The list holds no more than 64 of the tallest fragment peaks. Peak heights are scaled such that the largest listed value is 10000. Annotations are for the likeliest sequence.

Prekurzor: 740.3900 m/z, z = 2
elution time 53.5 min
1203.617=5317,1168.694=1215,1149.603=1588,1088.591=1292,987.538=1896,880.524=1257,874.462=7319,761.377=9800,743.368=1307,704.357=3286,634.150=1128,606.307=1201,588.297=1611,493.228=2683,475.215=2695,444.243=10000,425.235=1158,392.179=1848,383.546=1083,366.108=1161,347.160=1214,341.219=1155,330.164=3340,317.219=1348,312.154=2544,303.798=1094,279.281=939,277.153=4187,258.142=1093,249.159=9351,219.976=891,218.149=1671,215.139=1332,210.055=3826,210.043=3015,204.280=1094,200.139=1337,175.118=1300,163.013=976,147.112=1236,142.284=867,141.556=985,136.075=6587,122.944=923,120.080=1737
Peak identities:
  147.112 y1 +K
  218.149 y2 +A
  444.243 y4 +PE
  704.357 y6 +PY
  761.377 y7 +G
  874.462 y8 +I
  987.538 y9 +L
  1088.591 y10 +T
  1203.617 y11 +D
  277.153 b2 +YI
  392.179 b3 +D
  493.228 b4 +T
  606.307 b5 +L
  200.139 y2-H2O
  330.164 y3-NH3
  743.368 y7-H2O
  475.215 b4-H2O
  588.297 b5-H2O
  249.159 a2
  215.139 internal TL
  136.075 immonium Y
Top hit: YIDTLIGPYPEAK 99%
Modified residues: none | Elemental formula: C70H106N14O21 | Calculated monoisotopic mass: 1478.7657 Da | Error: -0.2 ppm | Intensity explained: 70% | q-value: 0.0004 | Precursor neutral mass: 1478.765 Da

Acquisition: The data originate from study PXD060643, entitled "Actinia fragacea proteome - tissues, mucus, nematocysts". The material is from Actinia fragacea. Recorded for this sample: extract: SDT buffer protein extract, trypsin digest. Proteins were subjected to digestion with trypsin. Source instrument: Q Exactive HF.